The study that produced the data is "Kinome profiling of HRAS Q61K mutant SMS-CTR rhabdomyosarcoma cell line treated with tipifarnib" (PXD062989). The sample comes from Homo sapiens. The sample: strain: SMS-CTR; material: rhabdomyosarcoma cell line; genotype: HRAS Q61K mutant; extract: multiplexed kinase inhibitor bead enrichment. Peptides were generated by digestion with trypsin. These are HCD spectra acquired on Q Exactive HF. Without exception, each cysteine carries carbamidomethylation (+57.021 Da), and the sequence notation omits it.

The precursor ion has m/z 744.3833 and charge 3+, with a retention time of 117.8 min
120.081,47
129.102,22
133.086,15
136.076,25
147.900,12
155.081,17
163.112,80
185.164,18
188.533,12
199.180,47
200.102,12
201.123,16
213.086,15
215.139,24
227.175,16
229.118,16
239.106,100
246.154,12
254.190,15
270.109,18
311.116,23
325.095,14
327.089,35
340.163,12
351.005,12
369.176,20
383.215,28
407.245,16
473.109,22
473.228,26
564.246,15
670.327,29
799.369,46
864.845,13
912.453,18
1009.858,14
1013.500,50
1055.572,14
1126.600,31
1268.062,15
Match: LLGPDFFTDVITIETADHAR
Probability correct: 90%
Close rivals: none
Mods: none
Formula: C101H155N25O32
Precursor mass error: +0.5 ppm
Share of listed intensity explained: 31%
Cleavages seen: 7 of 19
Organism: Homo sapiens
Precursor neutral mass: 2230.128 Da
Peptide ends: one end was not made by the enzyme
Stretches of unproven order: G3-I11, T15-D17, A19-R20
Peak labels:
120.081,47 <Imm-F>
129.102,22 <?>
133.086,15 <?>
136.076,25 <?>
147.900,12 <?>
155.081,17 <?>
163.112,80 <?>
185.164,18 <?>
188.533,12 <?>
199.180,47 <a2>
200.102,12 <?>
201.123,16 <?>
213.086,15 <?>
215.139,24 <?>
227.175,16 <b2>
229.118,16 <?>
239.106,100 <?>
246.154,12 <y2>
254.190,15 <?>
270.109,18 <int(GPD)>
311.116,23 <?>
325.095,14 <?>
327.089,35 <?>
340.163,12 <?>
351.005,12 <?>
369.176,20 <?>
383.215,28 <y3>
407.245,16 <?>
473.109,22 <?>
473.228,26 <?>
564.246,15 <?>
670.327,29 <y6>
799.369,46 <y7>
864.845,13 <?>
912.453,18 <y8>
1009.858,14 <?>
1013.500,50 <y9>
1055.572,14 <?>
1126.600,31 <?>
1268.062,15 <?>